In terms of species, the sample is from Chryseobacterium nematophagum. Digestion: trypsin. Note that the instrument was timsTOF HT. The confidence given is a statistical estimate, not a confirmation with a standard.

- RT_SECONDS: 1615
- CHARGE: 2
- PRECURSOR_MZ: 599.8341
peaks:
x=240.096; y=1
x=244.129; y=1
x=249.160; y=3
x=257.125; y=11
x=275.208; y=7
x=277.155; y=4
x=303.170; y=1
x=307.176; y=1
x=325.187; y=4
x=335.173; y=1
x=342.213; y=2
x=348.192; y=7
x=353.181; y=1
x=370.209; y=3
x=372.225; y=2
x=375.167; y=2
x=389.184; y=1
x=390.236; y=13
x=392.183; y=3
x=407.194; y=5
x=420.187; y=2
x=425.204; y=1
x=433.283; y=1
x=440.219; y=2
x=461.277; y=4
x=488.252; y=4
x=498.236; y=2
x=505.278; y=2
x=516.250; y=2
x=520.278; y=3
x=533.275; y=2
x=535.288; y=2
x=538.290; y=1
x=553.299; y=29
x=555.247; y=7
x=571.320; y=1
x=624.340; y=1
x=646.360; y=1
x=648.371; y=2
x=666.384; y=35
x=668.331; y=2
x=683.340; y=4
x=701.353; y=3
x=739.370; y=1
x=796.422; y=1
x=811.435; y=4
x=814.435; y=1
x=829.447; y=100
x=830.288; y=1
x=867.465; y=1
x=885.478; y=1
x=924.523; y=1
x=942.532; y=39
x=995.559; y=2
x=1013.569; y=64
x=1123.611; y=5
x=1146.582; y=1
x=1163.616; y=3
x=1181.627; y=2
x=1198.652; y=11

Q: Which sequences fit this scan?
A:
- GQAIYLYDKK (99%)

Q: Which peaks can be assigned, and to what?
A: 240.096 = b3-NH3; 244.129 = DK internal; 249.160 = IY-CO internal; 257.125 = b3; 275.208 = y2; 277.155 = IY internal; 342.213 = a4; 348.192 = AIY internal; 353.181 = b4-NH3; 370.209 = b4; 372.225 = y3-H2O; 390.236 = y3; 392.183 = LYD internal; 407.194 = YDK internal; 440.219 = YLY internal; 461.277 = AIYL internal; 505.278 = a5; 516.250 = b5-NH3; 520.278 = LYDK internal; 533.275 = b5; 535.288 = y4-H2O; 553.299 = y4; 555.247 = YLYD internal; 571.320 = y9++; 646.360 = b6; 648.371 = y5-H2O; 666.384 = y5; 811.435 = y6-H2O; 829.447 = y6; 924.523 = y7-H2O; 942.532 = y7; 995.559 = y8-H2O; 1013.569 = y8; 1123.611 = y9-H2O; 1198.652 = precursor

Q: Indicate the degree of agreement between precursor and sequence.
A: We calculate m/z 599.8270, so the error is +11.9 ppm.

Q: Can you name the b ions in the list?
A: b3, b4, b5 and b6.

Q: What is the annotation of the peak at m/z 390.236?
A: The peak at m/z 390.236 comes from y3, that is, the last 3 residues (DKK), charge 1+.